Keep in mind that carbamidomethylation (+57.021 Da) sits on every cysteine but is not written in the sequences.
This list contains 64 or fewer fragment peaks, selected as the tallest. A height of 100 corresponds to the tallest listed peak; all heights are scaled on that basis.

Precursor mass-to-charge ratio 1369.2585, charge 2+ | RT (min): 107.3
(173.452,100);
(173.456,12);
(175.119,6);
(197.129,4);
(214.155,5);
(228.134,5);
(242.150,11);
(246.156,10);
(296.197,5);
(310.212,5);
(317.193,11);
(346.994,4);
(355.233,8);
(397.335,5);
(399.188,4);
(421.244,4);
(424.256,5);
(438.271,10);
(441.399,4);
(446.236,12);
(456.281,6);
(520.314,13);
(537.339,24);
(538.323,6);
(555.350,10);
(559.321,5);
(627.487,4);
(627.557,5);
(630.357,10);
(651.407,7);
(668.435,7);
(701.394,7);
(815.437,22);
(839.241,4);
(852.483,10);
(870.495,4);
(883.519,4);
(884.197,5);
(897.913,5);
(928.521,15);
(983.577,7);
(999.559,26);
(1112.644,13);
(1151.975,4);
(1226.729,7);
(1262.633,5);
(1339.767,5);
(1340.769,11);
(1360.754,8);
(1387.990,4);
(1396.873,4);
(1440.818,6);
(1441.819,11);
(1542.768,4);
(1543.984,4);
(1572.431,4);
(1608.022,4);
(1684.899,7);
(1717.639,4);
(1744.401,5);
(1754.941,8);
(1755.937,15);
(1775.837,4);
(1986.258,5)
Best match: QILTVISDIADQTNLLALNAAIEAAR
Match probability: 99%
Competing matches: none
Mods: none
Molecular formula: C119H205N33O40
Precursor mass error: +0.1 ppm
Observed mass: 2736.502 Da
Residues whose order the peaks leave open: Q1-I2, S7-D8, A10-Q12, N14-L15
Peaks accounted for: 175.119 = y1, 246.156 = y2, 317.193 = y3, 446.236 = y4, 559.321 = y5, 630.357 = y6, 701.394 = y7, 815.437 = y8, 928.521 = y9, 999.559 = y10, 1112.644 = y11, 1339.767 = y13, 1440.818 = y14, 1754.941 = y17, 242.150 = b2, 355.233 = b3, 456.281 = b4, 555.350 = b5, 668.435 = b6, 870.495 = b8, 983.577 = b9, 438.271 = b4-H2O, 537.339 = b5-H2O, 538.323 = b5-NH3, 651.407 = b6-NH3, 852.483 = b8-H2O, 214.155 = a2, 1360.754 = precursor-NH3++, 228.134 = internal NL, 1441.819 = y14 isotope, 1755.937 = y17 isotope

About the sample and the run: Organisms in this study: Sulfurospirillum multivorans and Sulfurospirillum cavolei NBRC 109482. Sample details: material: cells; extract: crude extract, short SDS gel cleanup. The proteins underwent trypsin digestion. Instrument: Orbitrap Fusion (fragmentation by HCD).